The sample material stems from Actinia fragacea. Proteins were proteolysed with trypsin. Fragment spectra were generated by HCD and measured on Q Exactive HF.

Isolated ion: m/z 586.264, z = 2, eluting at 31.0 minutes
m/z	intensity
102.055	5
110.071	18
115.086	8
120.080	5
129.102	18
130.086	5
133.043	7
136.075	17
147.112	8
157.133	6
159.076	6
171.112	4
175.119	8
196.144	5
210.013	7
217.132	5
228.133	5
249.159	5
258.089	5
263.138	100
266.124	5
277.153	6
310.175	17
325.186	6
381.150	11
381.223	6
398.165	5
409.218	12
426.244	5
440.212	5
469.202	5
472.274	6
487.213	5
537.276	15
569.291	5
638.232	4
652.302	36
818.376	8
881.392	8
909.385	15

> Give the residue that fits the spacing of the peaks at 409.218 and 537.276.
Gap of 128.058 observed, consistent with residue mass 128.059 for glutamine (Q).

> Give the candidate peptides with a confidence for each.
ASIHQDPC[+57.0215]PF
Conf.: 99%

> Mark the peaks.
263.14 is y2; 652.30 is b6; 110.07 is imm(H); 537.28 is b5; 909.39 is b8; 409.22 is b4; 381.15 is int HQD; 881.39 is a8; 133.04 is imm(C(cam)); 159.08 is b2; 381.22 is a4; 120.08 is imm(F); 266.12 is int HQ; 258.09 is int PC[+57.0215]

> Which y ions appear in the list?
y2.